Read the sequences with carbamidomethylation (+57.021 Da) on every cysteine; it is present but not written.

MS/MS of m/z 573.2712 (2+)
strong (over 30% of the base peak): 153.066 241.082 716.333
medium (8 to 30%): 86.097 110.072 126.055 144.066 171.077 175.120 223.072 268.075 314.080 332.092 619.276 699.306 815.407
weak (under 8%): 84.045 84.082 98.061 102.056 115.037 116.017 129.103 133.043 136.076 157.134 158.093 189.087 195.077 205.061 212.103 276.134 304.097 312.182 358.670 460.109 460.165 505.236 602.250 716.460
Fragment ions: 175.120 -> y1 | 505.236 -> y4 | 619.276 -> y5 | 716.333 -> y6 | 358.670 -> y6(2+) | 815.407 -> y7 | 158.093 -> y1-NH3 | 602.250 -> y5-NH3 | 699.306 -> y6-NH3 | 84.045 -> E-H2O immonium | 84.082 -> K-NH3 immonium | 102.056 -> E immonium | 133.043 -> C(cam) immonium
Plausible peptides: {"[+42.0106]-KCVPNSNER": "95%"}
Mods: acetylation on the N-terminus
Theoretical neutral mass: 1144.5295 Da
Mass error: -1.4 ppm
Bond coverage: 5 of 8
Protein: Lactotransferrin (LTF, P02788)
Organism: Homo sapiens

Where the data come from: Organism of origin: Homo sapiens. Sample details: health: Merkel cell carcinoma; material: extracellular vesicles (exosomes) from cell culture; strain: MKL2. Fragmentation used: HCD.